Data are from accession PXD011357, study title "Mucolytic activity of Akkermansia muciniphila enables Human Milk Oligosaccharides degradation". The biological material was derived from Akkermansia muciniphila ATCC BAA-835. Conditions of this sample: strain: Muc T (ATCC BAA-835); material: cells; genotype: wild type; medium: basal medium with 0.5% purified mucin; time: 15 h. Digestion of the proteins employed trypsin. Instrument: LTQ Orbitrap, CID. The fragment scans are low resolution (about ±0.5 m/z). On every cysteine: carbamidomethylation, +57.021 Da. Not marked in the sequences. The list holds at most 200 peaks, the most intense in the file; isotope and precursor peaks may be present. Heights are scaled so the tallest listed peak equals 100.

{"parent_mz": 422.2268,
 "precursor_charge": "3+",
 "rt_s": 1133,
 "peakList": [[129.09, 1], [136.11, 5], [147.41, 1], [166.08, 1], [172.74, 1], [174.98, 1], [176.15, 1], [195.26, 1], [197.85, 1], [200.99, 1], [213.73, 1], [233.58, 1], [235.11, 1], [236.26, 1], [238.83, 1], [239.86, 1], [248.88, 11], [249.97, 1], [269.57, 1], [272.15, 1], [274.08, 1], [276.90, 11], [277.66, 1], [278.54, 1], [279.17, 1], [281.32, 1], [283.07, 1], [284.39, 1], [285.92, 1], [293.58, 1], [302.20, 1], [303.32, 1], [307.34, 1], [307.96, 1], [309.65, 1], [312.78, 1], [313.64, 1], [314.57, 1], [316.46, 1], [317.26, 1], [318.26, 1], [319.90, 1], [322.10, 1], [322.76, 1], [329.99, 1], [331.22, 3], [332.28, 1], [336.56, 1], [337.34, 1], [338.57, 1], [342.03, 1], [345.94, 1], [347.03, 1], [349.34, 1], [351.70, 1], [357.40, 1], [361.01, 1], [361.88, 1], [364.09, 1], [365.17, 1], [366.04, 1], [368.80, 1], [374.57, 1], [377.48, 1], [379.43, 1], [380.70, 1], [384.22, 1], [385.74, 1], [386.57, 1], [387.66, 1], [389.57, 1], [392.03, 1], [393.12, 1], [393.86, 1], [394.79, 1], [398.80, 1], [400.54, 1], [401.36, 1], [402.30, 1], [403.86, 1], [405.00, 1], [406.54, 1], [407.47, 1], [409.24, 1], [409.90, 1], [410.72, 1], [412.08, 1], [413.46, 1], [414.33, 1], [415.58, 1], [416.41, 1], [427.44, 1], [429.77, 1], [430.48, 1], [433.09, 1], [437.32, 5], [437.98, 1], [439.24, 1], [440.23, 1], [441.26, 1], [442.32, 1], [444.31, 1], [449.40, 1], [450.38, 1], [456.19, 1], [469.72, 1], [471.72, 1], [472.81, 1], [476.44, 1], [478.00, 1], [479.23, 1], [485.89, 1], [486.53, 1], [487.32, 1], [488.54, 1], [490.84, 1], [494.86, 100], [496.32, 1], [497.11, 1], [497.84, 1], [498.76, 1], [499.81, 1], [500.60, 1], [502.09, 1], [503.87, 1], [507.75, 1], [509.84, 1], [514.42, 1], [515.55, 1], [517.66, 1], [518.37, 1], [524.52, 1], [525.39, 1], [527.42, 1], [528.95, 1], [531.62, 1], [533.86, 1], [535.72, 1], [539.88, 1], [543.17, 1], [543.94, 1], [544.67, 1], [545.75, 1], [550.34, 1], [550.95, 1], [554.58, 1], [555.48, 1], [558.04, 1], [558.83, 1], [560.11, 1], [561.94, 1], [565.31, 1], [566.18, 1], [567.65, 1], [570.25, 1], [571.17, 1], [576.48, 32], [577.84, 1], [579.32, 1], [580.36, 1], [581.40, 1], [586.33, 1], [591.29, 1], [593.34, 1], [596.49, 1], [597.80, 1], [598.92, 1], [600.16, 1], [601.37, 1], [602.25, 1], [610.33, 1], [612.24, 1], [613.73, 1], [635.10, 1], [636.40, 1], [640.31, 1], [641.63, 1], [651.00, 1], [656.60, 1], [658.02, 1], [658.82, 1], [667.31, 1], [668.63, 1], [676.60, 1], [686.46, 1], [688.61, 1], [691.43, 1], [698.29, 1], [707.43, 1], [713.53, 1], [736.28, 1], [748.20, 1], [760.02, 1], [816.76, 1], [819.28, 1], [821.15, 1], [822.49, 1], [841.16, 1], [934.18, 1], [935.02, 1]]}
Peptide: LYDGSVIADRR
Confidence: very strong, 99%
Theoretical neutral mass: 1263.6571 Da
Precursor mass error: +1.1 ppm
Bonds covered: 4 of 10
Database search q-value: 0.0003
Precursor neutral mass: 1263.659 Da
Order not shown by the fragments: G4-D9
Assigned peaks:
331.22  y2 +RR
437.32  y8 2+
494.86  y9 2+ +D
576.48  y10 2+ +Y
276.90  b2 +LY
248.88  a2
136.11  imm. Y